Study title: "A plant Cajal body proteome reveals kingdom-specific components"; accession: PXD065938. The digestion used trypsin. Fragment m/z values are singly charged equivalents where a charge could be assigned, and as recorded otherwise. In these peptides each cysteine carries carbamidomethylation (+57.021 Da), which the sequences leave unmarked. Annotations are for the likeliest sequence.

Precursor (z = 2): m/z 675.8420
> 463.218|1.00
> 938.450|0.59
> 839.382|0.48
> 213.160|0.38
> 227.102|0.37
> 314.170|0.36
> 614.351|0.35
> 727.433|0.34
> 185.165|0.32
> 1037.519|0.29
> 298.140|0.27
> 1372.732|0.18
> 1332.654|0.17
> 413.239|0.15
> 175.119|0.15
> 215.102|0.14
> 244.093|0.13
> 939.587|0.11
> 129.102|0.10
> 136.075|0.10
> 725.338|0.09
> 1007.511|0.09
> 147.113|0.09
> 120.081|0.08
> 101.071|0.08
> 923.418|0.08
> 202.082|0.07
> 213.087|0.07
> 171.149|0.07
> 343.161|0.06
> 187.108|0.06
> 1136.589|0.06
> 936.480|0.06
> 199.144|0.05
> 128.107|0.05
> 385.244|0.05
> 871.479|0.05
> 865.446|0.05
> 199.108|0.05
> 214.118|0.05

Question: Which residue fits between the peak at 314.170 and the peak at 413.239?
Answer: Difference 99.069, in line with valine (V) (residue mass 99.068).

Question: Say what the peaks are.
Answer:
mz,ion
175.119,y1
725.338,y6
839.382,y7
938.450,y8
1037.519,y9
1136.589,y10
215.102,b2
314.170,b3
413.239,b4
187.108,a2
385.244,a4
120.081,F immonium

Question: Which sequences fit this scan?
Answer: VDVVVNCSGVFR (fairly high, 90%)

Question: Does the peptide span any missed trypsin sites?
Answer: No, none.

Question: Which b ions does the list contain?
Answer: b2, b3 and b4.